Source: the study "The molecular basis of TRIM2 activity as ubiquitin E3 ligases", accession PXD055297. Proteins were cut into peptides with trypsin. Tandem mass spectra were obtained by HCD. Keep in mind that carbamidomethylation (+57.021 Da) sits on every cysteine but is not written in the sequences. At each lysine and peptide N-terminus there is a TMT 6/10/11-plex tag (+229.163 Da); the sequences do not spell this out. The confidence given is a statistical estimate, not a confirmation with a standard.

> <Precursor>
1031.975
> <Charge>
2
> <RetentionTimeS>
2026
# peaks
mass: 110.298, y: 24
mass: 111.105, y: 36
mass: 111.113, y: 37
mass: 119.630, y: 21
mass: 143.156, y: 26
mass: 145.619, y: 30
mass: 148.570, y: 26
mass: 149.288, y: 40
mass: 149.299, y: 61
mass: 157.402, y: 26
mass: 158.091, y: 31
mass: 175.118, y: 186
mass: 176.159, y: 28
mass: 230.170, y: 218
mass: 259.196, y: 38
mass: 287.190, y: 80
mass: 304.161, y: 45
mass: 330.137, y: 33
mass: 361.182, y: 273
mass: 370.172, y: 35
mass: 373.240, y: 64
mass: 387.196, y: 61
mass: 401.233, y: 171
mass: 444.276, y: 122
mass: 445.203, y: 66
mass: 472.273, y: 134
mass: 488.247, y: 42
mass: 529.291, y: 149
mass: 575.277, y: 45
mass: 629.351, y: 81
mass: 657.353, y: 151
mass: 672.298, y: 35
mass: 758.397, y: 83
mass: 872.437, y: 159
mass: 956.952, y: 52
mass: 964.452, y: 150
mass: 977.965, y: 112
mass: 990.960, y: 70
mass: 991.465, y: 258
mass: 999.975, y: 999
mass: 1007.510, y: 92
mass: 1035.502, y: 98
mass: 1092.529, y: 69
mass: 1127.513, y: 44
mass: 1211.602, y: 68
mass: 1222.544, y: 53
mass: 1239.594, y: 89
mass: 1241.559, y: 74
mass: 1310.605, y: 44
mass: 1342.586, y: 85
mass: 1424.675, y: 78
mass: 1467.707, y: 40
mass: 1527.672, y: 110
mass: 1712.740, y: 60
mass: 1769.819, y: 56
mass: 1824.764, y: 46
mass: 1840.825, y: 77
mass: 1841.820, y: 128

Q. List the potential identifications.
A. GNAGQTNYGFANSTM[+15.9949]ER
Conf.: very high
Competing matches: n/a

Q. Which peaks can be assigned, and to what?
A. y1 = 175.118, y2 = 304.161, b1 = 287.190, b2 = 401.233, b3 = 472.273, b4 = 529.291, b5 = 657.353, b6 = 758.397, b7 = 872.437, b8 = 1035.502, b9 = 1092.529, b10 = 1239.594, b12 = 1424.675, y1-NH3 = 158.091, y3-CH4SO = 387.196, y4-CH4SO = 488.247, y5-CH4SO = 575.277, y9-CH4SO = 964.452, y10-CH4SO = 1127.513, y14-CH4SO = 1527.672, a1 = 259.196, a2 = 373.240, a3 = 444.276, a5 = 629.351, a8 = 1007.510, a10 = 1211.602, prec-CH4SO++ = 999.975, tag ion = 230.170

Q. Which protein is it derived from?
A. Fatty acid synthase (Fasn, P19096, Mus musculus), residues 2020 to 2036.

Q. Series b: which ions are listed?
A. b1, b2, b3, b4, b5, b6, b7, b8, b9, b10 and b12.